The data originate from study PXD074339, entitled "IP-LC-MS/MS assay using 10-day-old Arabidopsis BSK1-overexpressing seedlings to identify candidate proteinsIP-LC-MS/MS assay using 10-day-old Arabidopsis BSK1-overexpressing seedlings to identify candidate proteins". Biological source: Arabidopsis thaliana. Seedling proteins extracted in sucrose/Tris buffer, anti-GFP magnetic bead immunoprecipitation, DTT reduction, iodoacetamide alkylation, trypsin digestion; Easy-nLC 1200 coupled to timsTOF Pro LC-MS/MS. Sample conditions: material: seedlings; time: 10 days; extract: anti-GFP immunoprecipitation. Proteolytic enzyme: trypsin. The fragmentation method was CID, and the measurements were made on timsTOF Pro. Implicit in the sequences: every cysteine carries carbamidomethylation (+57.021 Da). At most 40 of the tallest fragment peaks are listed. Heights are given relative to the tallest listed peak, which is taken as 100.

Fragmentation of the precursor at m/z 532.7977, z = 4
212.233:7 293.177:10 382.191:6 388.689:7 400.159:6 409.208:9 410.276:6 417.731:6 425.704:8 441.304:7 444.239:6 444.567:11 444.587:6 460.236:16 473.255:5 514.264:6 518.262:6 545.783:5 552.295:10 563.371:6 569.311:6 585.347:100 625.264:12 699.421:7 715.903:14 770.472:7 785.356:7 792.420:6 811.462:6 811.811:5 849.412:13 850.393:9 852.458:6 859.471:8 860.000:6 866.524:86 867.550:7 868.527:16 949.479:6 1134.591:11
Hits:
1. GKPQPHFDQVKPALPALER | 90%
Mods: none; Calculated mass: 2127.1589 Da; Mass error: +1.3 ppm; Matched intensity: 54%; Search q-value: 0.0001; Source protein: Importin subunit alpha-1 (IMPA1, Q96321); Position in protein: 231-249; Measured neutral mass: 2127.162 Da; Residues whose order the peaks leave open: G1-Q4, P5-F7, D8-Q9, P12-A13, P15-R19
Ions assigned: 293.177 (y5 2+) | 382.191 (PHF internal) | 460.236 (PQPH internal) | 518.262 (b9 2+) | 585.347 (y5) | 715.903 (b13 2+) | 792.420 (b7) | 859.471 (y15 2+) | 866.524 (y8) | 1134.591 (b10)